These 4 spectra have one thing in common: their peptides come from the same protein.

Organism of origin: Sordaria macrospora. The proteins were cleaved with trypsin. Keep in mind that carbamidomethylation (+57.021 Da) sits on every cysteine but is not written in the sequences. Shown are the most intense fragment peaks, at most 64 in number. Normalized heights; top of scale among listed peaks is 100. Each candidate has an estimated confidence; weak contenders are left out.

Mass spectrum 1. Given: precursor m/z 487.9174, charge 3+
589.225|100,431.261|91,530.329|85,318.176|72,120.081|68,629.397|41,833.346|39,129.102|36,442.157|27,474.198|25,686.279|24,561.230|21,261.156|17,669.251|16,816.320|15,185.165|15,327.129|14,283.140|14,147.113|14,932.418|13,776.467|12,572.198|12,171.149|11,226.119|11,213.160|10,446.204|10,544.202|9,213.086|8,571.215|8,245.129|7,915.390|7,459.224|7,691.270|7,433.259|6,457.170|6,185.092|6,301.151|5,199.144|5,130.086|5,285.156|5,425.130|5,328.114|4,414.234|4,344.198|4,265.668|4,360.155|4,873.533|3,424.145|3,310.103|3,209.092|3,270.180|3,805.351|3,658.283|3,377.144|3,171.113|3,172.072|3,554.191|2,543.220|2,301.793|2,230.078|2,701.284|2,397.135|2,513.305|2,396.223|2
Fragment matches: y1+ +K (147.113), y2+ +N (261.156), y3+ +G (318.176), y4+ +L (431.261), y5+ +V (530.329), y5++ (265.668), y6+ +V (629.397), y7+ +F (776.467), b2+ +DP (213.086), b3+ +D (328.114), b4+ +N (442.157), b5+ +F (589.225), b6+ +P (686.279), b7+ +F (833.346), b8+ +V (932.418), y1-H2O+ (129.102), y1-NH3+ (130.086), y3-NH3+ (301.151), y4-NH3+ (414.234), y5-NH3+ (513.305), b3-H2O+ (310.103), b4-H2O+ (424.145), b4-NH3+ (425.130), b5-H2O+ (571.215), b5-NH3+ (572.198), b6-NH3+ (669.251), b7-NH3+ (816.320), b8-NH3+ (915.390), a2+ (185.092), a5+ (561.230), a6+ (658.283), a7+ (805.351), internal LG (171.113), internal VV-CO (171.149), internal GN (172.072), internal VL-CO (185.165), internal VV (199.144), internal VL (213.160), internal DN (230.078), internal FP (245.129), internal VLG (270.180), internal LGN (285.156), internal PDN (327.129), internal PFV (344.198), internal DNF (377.144), internal PDNF (474.198), imm. F (120.081)
First choice: DPDNFPFVVLGNK [0.99]

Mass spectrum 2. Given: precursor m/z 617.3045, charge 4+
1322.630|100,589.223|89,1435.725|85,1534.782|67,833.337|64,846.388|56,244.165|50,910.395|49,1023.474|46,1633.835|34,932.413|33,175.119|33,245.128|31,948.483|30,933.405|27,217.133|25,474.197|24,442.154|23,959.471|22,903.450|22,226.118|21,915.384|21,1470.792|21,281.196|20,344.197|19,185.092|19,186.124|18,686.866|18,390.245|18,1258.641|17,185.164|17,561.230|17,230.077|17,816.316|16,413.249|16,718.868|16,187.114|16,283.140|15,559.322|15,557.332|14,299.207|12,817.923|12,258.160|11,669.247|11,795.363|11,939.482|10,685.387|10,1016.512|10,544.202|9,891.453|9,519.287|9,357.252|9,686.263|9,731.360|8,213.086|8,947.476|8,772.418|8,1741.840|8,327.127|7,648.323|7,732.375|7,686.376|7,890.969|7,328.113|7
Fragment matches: y1+ +R (175.119), y3+ +SK (390.245), y4+ +E (519.287), y5+ +E (648.323), y6+ +M(+15.99) (795.363), y7+ +D (910.395), y8+ +I (1023.474), y11+ +GNK (1322.630), y12+ +L (1435.725), y13+ +V (1534.782), y15++ +FV (890.969), y16++ +P (939.482), b2+ +DP (213.086), b3+ +D (328.113), b4+ +N (442.154), b5+ +F (589.223), b7+ +PF (833.337), b8+ +V (932.413), y3-NH3++ (187.114), y7-CH4SO+ (846.388), y8-CH4SO+ (959.471), y11-CH4SO+ (1258.641), y13-CH4SO+ (1470.792), b6-NH3+ (669.247), b7-NH3+ (816.316), b8-NH3+ (915.384), a2+ (185.092), a5+ (561.230), internal FP-CO (217.133), internal DN (230.077), internal FP (245.128), internal PDN (327.127), internal PFV (344.197), internal LGNK (413.249), internal PDNF (474.197)
First choice: DPDNFPFVVLGNKIDM(+15.99)EESKR [0.99]

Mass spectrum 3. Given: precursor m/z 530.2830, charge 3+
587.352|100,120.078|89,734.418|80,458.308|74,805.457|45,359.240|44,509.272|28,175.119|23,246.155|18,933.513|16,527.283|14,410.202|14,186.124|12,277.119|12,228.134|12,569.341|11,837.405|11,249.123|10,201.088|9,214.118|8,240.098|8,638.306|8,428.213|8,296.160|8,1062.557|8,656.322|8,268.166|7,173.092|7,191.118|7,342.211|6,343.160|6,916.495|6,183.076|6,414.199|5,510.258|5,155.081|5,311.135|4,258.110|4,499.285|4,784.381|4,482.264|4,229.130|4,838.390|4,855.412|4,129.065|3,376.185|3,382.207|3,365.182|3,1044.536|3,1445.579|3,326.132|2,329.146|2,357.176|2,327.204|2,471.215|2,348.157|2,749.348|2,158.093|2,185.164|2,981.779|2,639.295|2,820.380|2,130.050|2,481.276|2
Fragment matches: y1+ +R (175.119), y2+ +A (246.155), y3+ +I (359.240), y4+ +V (458.308), y5+ +E (587.352), y6+ +F (734.418), y7+ +A (805.457), y8+ +Q (933.513), y9+ +E (1062.557), b2+ +EA (201.088), b4+ +IN (428.213), b5+ +V (527.283), b6+ +E (656.322), b7+ +Q (784.381), b8+ +A (855.412), y1-NH3+ (158.093), y2-NH3+ (229.130), y3-NH3+ (342.211), y5-H2O+ (569.341), y8-NH3+ (916.495), y9-H2O+ (1044.536), b2-H2O+ (183.076), b3-H2O+ (296.160), b4-H2O+ (410.202), b5-H2O+ (509.272), b5-NH3+ (510.258), b6-H2O+ (638.306), b6-NH3+ (639.295), b8-H2O+ (837.405), b8-NH3+ (838.390), a2+ (173.092), a5+ (499.285), internal NV-CO (186.124), internal NV (214.118), internal IN (228.134), internal EQ-H2O (240.098), internal FE-CO (249.123), internal EQ (258.110), internal FE (277.119), internal EQA-H2O (311.135), internal INV (327.204), internal EQA (329.146), internal NVE (343.160), internal AFE (348.157), internal VEQ (357.176), internal FEV (376.185), imm. F (120.078)
First choice: EAINVEQAFEVIAR [0.99]

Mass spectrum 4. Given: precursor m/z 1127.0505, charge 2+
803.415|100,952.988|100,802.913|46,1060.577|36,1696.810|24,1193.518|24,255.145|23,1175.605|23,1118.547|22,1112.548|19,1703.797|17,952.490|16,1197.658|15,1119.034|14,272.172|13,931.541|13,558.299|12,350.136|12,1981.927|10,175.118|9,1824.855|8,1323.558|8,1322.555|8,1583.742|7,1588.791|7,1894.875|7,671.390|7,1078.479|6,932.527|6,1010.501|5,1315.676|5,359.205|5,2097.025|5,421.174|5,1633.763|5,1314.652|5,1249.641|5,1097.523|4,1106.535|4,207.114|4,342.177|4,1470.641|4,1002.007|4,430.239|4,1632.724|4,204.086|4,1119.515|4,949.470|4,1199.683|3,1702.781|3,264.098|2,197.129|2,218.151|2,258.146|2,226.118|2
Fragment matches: y1+ +R (175.118), y2+ +P (272.172), y3+ +S (359.205), y4+ +A (430.239), y5+ +Q (558.299), y6+ +I (671.390), y8+ +FL (931.541), y9+ +E (1060.577), y10+ +D (1175.605), y13++ +SWR (802.913), y16++ +ALD (952.490), b3+ +SFD (350.136), b4+ +A (421.174), b9+ (1078.479), b10+ +D (1193.518), b11+ +E (1322.555), b16+ (1894.875), b17+ +S (1981.927), y2-NH3+ (255.145), y3-NH3+ (342.177), a2+ (207.114), precursor-NH3++ (1118.547), b11+ M+1 (1323.558)
First choice: SFDALDSWRDEFLIQASPR [0.99]

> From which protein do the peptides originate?
Uncharacterized protein (SMACR_02569, A0A8S8ZWY1).

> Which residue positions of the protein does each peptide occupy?
SFDALDSWRDEFLIQASPR (95-113), DPDNFPFVVLGNK (114-126), DPDNFPFVVLGNKIDMEESKR (114-134), EAINVEQAFEVIAR (160-173).

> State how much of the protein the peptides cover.
26% coverage, from 54 of 205 residues.